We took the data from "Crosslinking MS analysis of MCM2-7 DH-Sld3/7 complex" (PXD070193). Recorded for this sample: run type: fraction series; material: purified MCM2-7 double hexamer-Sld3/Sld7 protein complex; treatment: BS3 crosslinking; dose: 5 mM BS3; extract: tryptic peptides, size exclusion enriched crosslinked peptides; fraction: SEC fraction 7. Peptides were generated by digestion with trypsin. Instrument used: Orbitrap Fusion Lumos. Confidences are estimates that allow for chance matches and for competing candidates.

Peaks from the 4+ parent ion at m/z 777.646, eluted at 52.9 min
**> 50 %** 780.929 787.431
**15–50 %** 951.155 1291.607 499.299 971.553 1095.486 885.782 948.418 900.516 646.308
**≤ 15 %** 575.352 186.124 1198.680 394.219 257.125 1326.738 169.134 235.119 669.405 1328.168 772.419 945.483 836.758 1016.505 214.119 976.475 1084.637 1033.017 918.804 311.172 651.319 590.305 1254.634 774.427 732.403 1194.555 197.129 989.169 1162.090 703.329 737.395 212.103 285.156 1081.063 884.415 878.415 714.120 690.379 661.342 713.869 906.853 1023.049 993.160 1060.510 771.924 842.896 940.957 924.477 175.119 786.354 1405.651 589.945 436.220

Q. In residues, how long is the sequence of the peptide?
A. The peptide is 28 residues long.

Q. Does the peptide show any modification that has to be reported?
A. The answer is no.

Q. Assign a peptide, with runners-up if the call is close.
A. AANPVFGQYDVNRDPHQNIALPDSLLSR, high, 99%

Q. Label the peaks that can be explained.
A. 169.134: int. PV-CO, 175.119: y1, 186.124: int. VN-CO, 197.129: int. PV, 212.103: int. NP, 214.119: int. VN, 235.119: int. PH, 257.125: b3, 311.172: int. NPV, 394.219: y7²⁺, 436.220: b5-NH3, 575.352: y5, 590.305: int. PHQNI, 661.342: int. PHQNIA, 690.379: y6, 732.403: y13²⁺, 771.924: y14-H2O²⁺, 772.419: y14-NH3²⁺, 780.929: y14²⁺, 787.431: y7, 836.758: y22³⁺, 885.782: y23³⁺, 900.516: y8, 918.804: y24³⁺, 951.155: y25³⁺, 971.553: y9, 989.169: y26³⁺, 1023.049: y18²⁺, 1060.510: b19-NH3²⁺, 1084.637: y10, 1162.090: y20²⁺, 1198.680: y11, 1254.634: y22²⁺, 1326.738: y12, 1328.168: y23²⁺

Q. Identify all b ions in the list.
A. b3.

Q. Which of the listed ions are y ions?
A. y1, y5, y6, y7, y8, y9, y10, y11, y12, y13, y14, y18, y20, y22, y23, y24, y25 and y26.

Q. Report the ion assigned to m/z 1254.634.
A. m/z 1254.634 is y22²⁺: the last 22 residues (GQYDVNRDPHQNIALPDSLLSR), charge 2+.

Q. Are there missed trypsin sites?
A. 1 missed, following R13.